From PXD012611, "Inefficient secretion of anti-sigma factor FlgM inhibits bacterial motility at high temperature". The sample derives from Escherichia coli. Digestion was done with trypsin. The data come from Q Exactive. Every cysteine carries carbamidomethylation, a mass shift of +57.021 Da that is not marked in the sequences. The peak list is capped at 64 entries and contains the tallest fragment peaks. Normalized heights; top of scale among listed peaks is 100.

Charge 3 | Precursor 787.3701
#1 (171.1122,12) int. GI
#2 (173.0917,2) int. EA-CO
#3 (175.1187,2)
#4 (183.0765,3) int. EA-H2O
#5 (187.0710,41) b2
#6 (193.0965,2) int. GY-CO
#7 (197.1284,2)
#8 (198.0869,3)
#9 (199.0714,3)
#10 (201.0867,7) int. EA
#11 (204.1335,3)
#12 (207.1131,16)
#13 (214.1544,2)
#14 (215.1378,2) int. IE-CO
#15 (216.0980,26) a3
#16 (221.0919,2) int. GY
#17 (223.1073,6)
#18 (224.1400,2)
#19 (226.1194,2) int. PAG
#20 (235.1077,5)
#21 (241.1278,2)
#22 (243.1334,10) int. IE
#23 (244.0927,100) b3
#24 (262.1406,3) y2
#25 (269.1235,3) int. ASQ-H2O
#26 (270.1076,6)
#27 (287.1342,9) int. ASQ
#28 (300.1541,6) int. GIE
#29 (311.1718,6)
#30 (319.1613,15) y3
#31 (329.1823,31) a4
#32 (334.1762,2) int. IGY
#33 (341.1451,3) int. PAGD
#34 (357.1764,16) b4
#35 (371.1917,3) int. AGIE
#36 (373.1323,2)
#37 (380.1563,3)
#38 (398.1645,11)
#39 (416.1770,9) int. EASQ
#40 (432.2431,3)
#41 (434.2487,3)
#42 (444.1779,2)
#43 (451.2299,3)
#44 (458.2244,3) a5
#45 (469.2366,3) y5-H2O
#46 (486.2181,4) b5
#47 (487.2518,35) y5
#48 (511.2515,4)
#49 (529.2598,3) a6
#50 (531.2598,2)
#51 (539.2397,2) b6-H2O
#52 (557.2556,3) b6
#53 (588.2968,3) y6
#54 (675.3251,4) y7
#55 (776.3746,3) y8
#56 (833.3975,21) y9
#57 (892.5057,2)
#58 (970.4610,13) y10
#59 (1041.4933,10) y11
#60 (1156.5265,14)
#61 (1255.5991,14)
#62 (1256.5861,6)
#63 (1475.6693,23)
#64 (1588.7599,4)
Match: DAGIEASQIGYVNAHGTSTPAGDK isolated at M+1 (0.90)
Elemental formula: C99H155N29O38
Calculated monoisotopic mass: 2358.1088 Da
Explained intensity: 73%
Bond coverage: 14 of 23
Neutral mass: 2359.088 Da (M+1 peak)